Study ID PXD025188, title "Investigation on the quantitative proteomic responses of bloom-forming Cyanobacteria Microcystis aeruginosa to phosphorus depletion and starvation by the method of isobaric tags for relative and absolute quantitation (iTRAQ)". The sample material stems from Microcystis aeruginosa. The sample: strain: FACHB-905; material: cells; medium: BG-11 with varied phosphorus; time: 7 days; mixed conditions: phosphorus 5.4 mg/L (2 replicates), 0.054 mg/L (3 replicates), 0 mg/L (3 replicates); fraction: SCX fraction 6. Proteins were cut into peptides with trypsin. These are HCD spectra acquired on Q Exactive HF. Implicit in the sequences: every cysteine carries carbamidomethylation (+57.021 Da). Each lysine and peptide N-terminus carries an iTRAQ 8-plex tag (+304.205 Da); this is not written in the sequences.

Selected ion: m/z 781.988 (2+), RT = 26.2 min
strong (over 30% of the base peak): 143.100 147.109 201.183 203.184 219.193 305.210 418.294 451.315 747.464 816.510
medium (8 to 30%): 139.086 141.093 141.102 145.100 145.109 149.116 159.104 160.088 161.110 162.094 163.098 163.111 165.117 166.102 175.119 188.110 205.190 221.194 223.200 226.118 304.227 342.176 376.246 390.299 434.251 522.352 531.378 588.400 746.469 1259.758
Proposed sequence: LIGIDPQAK - 99%
Modifications: only the fixed ones
Calculated monoisotopic mass: 1561.9653 Da
Intensity explained: 34%
Backbone bonds with an ion: 6 of 8
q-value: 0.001
Taxon: Microcystis aeruginosa
Measured neutral mass: 1561.961 Da
Peak labels:
ion	m/z
b1	418.294
y4	747.464
y1	451.315
b5	816.510
whole tag	305.210
b2	531.378
b3	588.400
y2	522.352
a1	390.299